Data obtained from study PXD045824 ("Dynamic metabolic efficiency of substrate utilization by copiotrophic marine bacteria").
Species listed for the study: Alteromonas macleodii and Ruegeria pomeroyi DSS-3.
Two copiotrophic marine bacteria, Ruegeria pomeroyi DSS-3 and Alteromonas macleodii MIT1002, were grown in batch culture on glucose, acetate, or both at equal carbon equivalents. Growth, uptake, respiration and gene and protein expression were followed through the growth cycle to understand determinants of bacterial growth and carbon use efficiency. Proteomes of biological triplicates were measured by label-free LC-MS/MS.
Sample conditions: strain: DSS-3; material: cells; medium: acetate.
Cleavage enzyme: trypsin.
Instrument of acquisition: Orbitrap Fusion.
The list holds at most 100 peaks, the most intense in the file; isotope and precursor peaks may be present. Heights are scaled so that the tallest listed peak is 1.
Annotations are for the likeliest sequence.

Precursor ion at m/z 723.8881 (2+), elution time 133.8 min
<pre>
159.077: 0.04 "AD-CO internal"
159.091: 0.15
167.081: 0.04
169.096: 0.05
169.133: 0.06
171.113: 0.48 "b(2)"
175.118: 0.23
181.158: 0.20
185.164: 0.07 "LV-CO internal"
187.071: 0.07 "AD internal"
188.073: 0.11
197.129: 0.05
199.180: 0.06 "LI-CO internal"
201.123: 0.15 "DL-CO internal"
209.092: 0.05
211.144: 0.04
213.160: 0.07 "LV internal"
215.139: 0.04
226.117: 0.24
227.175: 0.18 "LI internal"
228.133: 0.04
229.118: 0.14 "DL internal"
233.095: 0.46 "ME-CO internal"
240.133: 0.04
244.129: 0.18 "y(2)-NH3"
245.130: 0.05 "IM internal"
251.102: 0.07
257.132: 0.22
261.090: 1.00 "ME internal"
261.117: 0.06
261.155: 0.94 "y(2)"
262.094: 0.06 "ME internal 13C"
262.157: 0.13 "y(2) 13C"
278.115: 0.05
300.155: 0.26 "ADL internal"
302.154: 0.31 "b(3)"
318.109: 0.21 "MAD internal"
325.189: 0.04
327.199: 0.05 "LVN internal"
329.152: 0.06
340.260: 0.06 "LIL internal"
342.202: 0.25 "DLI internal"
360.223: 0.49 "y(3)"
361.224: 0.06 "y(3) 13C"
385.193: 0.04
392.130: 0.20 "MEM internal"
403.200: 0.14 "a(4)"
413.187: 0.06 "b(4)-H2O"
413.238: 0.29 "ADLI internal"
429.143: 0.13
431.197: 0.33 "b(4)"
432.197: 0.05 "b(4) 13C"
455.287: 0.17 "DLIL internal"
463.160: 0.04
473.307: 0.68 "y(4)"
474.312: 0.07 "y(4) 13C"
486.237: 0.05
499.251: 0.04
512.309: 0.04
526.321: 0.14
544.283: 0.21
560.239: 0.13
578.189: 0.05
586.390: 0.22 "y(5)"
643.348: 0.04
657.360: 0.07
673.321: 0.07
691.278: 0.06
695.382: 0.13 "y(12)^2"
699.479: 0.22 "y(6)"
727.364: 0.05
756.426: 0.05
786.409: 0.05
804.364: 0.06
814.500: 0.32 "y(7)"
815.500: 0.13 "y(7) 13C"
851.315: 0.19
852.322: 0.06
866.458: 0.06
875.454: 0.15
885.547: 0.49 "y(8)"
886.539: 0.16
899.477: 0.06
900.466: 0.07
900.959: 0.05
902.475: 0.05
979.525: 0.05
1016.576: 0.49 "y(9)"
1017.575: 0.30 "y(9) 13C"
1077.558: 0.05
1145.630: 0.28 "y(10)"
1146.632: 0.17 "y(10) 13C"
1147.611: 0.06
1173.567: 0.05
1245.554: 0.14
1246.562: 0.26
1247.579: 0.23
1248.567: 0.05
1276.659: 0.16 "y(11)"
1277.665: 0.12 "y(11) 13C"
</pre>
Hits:
1) GIMEMADLILVNK (confidence 99%)
Modified residues: none
Matched intensity: 69%
Cleavages seen: 11 of 12
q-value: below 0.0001
Protein match: LAO/AO transport system ATPase (SPO0973, Q5LUT0)
Taxon: Ruegeria pomeroyi
Measured neutral mass: 1445.762 Da
Residues the ladder does not order: N12-K13